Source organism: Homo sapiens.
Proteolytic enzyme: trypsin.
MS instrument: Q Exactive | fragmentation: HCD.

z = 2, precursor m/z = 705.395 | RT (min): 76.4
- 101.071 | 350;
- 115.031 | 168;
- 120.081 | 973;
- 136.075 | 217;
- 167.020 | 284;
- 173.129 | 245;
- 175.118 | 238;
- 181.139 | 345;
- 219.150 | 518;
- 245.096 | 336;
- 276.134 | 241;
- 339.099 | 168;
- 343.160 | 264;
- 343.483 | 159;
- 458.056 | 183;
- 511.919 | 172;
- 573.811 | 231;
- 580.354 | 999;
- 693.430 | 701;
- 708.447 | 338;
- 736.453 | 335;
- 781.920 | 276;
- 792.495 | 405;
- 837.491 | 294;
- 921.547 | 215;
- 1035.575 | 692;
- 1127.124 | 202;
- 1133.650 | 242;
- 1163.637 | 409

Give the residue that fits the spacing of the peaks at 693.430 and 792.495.
The gap equals 99.065 and corresponds to valine (V), which has a residue mass of 99.068.

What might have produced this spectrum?
VFQNEVLGTLQR(+6)
ID confidence: 0.99

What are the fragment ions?
181.139 is y1 | 580.354 is y5 | 693.430 is y6 | 792.495 is y7 | 921.547 is y8 | 1035.575 is y9 | 1163.637 is y10 | 573.811 is y10-NH3²⁺ | 219.150 is a2 | 276.134 is FQ internal | 343.160 is NEV internal | 101.071 is immonium Q | 120.081 is immonium F

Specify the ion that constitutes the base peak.
Peak at m/z 580.354, assigned y5: the last 5 residues (GTLQR), charge 1+.